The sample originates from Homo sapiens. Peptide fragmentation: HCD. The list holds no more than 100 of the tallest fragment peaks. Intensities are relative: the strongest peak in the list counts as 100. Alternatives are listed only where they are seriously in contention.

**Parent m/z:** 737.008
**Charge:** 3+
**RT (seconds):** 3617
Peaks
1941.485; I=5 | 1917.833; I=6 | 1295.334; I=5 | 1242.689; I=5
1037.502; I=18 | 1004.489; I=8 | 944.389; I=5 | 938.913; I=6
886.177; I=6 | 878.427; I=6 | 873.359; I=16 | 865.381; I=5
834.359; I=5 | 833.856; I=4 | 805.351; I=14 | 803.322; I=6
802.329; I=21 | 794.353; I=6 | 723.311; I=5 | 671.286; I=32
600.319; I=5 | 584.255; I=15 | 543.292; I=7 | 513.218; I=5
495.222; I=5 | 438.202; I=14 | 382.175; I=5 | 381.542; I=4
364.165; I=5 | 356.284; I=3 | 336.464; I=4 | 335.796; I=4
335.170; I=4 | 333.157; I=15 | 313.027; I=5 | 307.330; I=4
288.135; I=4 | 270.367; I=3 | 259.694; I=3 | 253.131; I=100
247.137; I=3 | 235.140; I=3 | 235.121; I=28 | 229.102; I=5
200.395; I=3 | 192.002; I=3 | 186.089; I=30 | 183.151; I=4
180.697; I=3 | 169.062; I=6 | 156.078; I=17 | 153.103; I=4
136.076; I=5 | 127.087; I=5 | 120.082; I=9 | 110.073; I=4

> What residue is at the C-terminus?
The residue is histidine (H).

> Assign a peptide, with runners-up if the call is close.
ANFPLGPGPEGPMAAMSAMEPH (firm, 99%)

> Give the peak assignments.
mz,ion
156.078,y1
253.131,y2
382.175,y3
513.218,y4
584.255,y5
671.286,y6
802.329,y7
873.359,y8
944.389,y9
805.351,y16 2+
833.856,y17 2+
938.913,y19 2+
186.089,b2
333.157,b3
543.292,b5
600.319,b6
1037.502,b11
235.121,y2-H2O
364.165,y3-H2O
169.062,b2-NH3
229.102,internal-PM
438.202,internal-PGPEG
110.073,Imm-H
120.082,Imm-F
834.359,y17 2+ M+1

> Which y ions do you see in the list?
y1, y2, y3, y4, y5, y6, y7, y8, y9, y16, y17 and y19.